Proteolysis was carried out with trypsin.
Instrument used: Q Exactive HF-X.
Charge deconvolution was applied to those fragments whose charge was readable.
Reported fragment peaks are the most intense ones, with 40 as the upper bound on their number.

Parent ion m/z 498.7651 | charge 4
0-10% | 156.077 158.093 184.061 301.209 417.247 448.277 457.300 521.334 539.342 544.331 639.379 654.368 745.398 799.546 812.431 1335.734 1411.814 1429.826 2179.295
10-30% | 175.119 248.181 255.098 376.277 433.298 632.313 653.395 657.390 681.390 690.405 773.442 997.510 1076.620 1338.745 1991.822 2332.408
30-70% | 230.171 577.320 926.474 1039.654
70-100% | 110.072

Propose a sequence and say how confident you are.
[TMT6plex]-LNSHMNALHLGSQANR [almost certain]

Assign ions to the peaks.
| m/z | ion |
|---|---|
| 175.119 | y_1 |
| 632.313 | y_6 |
| 745.398 | y_7 |
| 457.300 | b_2 |
| 544.331 | b_3 |
| 681.390 | b_4 |
| 812.431 | b_5 |
| 926.474 | b_6 |
| 997.510 | b_7 |
| 158.093 | y_1-NH3 |
| 653.395 | a_4 |
| 110.072 | imm. H |
| 230.171 | whole tag |

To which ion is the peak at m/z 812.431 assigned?
You are looking at b_5 at m/z 812.431, which corresponds to the first 5 residues (LNSHM), charge 1+.

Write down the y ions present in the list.
y1, y6 and y7.

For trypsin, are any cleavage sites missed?
None were missed.